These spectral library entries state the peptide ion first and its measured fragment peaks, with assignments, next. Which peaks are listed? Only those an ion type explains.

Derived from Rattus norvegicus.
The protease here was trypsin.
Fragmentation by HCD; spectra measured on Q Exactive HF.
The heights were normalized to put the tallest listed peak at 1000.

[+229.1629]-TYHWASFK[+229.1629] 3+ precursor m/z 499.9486
110.072;616 H immonium
120.081;93 F immonium
136.076;271 Y immonium
159.092;1000 W immonium
230.171;848 whole tag
316.174;144 b3²⁺
331.218;94 b1
376.276;710 y1
409.215;103 b4²⁺
444.735;90 b5²⁺
494.282;408 b2
523.347;176 y2
603.348;206 a3
610.379;482 y3
631.342;638 b3
681.416;382 y4
Confidence: 99%